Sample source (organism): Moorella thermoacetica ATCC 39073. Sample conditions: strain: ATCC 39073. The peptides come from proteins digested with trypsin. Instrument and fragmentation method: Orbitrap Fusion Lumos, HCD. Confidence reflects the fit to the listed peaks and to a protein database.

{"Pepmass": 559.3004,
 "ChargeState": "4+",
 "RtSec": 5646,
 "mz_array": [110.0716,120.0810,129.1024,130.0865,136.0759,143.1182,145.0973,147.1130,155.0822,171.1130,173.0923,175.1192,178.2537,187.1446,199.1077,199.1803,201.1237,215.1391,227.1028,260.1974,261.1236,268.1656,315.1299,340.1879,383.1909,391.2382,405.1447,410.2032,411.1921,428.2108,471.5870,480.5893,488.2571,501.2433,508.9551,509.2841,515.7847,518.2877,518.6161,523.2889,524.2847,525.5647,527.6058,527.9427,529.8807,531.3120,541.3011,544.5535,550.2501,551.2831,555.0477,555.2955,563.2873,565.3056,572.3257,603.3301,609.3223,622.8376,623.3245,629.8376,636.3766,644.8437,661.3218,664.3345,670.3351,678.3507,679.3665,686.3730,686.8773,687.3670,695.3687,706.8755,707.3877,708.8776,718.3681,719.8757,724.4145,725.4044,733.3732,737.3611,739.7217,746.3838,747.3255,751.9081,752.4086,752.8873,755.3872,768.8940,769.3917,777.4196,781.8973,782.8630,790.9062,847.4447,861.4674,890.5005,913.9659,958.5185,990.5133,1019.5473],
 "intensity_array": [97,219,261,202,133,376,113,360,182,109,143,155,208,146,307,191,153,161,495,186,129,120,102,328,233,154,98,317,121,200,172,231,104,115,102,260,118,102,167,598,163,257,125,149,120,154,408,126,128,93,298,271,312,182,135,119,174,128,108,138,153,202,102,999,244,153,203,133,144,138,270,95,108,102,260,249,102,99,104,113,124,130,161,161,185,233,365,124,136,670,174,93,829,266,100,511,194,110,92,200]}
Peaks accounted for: nothing assigned
Assignment: no peptide assigned